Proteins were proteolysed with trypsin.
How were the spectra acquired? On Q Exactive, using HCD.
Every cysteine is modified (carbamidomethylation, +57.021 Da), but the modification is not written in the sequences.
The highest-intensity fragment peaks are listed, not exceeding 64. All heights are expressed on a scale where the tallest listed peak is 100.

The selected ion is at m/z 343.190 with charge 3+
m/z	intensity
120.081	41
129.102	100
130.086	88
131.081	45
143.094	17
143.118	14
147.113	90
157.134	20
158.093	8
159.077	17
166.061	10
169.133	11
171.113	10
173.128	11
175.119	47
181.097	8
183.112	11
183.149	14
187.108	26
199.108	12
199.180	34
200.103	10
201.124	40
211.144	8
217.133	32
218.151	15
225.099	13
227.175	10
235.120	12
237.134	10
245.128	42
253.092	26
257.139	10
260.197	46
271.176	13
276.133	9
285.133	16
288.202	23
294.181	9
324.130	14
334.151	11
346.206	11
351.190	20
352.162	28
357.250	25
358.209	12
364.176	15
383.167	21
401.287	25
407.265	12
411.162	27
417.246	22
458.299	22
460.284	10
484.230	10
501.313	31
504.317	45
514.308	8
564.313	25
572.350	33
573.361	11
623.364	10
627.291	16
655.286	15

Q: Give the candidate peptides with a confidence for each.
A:
#1 LSADHPFLK (prob. 99%)

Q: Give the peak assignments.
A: y1 at 147.113, y2 at 260.197, y3 at 407.265, y4 at 504.317, b2 at 201.124, y1-H2O at 129.102, y1-NH3 at 130.086, b2-H2O at 183.112, a2 at 173.128, int(ADH) at 324.130, int(SADH) at 411.162, F immonium at 120.081